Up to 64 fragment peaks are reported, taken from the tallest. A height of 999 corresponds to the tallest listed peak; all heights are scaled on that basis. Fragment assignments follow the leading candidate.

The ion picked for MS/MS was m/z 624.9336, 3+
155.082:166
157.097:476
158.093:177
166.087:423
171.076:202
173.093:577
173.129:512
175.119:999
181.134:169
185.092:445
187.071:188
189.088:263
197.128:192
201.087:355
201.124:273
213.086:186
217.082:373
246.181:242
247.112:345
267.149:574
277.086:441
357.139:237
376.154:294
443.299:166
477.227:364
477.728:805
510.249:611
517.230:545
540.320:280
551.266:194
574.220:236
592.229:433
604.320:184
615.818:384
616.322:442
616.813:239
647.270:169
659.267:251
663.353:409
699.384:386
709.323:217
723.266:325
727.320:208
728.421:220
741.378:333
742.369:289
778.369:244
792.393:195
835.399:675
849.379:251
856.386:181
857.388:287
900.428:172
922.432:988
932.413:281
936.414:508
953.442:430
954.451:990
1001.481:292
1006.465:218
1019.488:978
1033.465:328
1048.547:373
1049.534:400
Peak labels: 922.432 is y9; 1019.488 is y10; 835.399 is y8; 510.249 is y10++; 592.229 is b5; 663.353 is y6; 247.112 is b2; 723.266 is b6; 376.154 is b3; 1001.481 is y10-H2O; 246.181 is y2; 357.139 is internal PSGD; 574.220 is b5-H2O
Likeliest peptide: VM[Oxidation]ESEMMPSGDGQTMVK (very strong)
Mods: oxidation on M2 | Chemical formula: C74H125N19O29S4 | Precursor error: +0.9 ppm | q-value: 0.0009 | Residues the ladder does not order: V1-M2, S4-E5, G10-D11, G12-M15, V16-K17

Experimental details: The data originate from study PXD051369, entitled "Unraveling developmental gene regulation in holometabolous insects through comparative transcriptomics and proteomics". Taxonomy: Bombyx mori. Conditions of this sample: material: whole animal; time: pupa, day 3 post-pupation; stage: pupa. Enzyme used for proteolysis: trypsin. Acquisition details: instrument Orbitrap Exploris 480, fragmentation HCD.